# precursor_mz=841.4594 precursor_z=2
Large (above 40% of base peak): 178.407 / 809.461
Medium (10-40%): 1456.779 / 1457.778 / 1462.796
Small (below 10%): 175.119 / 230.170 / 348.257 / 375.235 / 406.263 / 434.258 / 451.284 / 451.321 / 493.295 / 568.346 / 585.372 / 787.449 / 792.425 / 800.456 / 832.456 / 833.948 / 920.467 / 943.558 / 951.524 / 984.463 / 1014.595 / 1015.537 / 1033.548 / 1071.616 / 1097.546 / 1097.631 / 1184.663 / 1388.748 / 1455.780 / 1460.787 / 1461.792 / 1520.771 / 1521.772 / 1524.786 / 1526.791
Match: [+304.2071]-ESM[+15.9949]ATGSIPITVR
Assignment confidence: high, 90%
Other candidates: none
Modifications: a TMTpro tag on the N-terminus and oxidation on M3; Monoisotopic mass: 1680.9041 Da; Precursor error: +0.1 ppm; Bonds covered: 7 of 12; Protein match: DNA replication licensing factor MCM2 (MCM2, P49736); Location: 753-765; Taxon: Homo sapiens; Observed mass: 1680.904 Da; Stretches of unproven order: S2-M3, T5-S7, P9-I10, T11-V12
Peak identities: 809.46 is parent-CH4SO++; 1184.66 is y12-CH4SO; 434.26 is b1; 585.37 is y5; 175.12 is y1; 1014.60 is y10; 1033.55 is b8-CH4SO; 568.35 is y5-NH3; 920.47 is b7-CH4SO; 1097.63 is y11-CH4SO; 984.46 is b7; 1097.55 is b8; 943.56 is y9; 493.30 is a2; 406.26 is a1; 832.46 is parent-H2O++; 375.24 is y3

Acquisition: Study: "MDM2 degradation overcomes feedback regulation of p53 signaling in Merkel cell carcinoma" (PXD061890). The sample material stems from Homo sapiens. Proteolysis was carried out with trypsin. Run on Orbitrap Fusion Lumos, fragmented with HCD.